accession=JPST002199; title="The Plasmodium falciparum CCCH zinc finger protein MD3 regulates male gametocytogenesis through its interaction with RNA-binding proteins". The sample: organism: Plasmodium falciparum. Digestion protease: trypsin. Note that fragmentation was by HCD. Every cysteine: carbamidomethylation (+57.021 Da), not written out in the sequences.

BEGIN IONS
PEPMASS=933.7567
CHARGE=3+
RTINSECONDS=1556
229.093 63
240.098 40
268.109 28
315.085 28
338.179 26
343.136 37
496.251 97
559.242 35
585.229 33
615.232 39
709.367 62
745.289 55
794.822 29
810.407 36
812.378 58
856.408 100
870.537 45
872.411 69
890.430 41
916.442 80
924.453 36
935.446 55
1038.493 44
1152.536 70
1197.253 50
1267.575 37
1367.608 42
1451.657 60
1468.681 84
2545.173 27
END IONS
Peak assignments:
- int NN, 229.093
- b2-H2O, 240.098
- y2, 338.179
- int NNN, 343.136
- y4, 496.251
- y6, 709.367
- b6-H2O, 745.289
- y7, 810.407
- y8, 924.453
- y9, 1038.493
- y10, 1152.536
- y12, 1367.608
- y13-NH3, 1451.657
- y13, 1468.681
Best hit: EQNNNYLNNNITTNNNNTNVSAYR (prob. 0.90)
Chemical formula: C113H175N39O45; Calculated monoisotopic mass: 2798.2604 Da; Precursor mass error: -4.3 ppm; Share of listed intensity explained: 50%; Backbone bonds with an ion: 9 of 23; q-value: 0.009